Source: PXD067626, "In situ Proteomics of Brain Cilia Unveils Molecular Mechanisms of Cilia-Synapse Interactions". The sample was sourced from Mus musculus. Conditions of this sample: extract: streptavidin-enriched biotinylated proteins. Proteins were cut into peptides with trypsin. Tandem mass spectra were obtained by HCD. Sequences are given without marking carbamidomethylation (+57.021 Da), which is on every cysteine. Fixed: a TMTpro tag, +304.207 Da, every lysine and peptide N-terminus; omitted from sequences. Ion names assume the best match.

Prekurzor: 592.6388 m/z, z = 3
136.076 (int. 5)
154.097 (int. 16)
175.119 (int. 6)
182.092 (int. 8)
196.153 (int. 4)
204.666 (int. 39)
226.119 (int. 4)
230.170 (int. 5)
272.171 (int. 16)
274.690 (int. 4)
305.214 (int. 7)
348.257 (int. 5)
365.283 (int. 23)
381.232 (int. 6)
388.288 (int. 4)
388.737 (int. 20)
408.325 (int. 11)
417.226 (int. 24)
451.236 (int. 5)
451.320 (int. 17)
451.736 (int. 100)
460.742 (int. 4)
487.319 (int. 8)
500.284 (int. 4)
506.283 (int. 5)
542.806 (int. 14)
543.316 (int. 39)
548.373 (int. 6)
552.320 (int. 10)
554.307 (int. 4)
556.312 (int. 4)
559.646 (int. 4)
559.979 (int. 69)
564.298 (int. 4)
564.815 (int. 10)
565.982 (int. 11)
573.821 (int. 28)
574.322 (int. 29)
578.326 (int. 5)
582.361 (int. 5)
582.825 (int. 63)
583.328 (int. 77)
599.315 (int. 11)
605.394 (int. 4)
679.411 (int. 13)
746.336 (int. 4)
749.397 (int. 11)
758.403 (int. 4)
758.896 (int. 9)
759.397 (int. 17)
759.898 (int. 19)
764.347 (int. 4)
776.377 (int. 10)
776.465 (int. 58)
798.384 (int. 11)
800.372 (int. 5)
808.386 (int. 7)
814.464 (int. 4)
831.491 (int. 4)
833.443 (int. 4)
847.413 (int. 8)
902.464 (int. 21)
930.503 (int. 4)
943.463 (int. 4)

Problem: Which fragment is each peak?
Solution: 451.320 [y1+ +K], 582.361 [y2+ +M], 679.411 [y3+ +P], 776.465 [y4+ +P], 388.737 [y4++], 943.463 [y5+ +S[Phospho]], 833.443 [b4+], 417.226 [b4++], 902.464 [b5-H3PO4+], 451.736 [b5-H3PO4++], 559.979 [precursor-H3PO4+++], 305.214 [tag ion]

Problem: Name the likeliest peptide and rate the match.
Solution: {"REQDS[Phospho]PPMK": 0.99}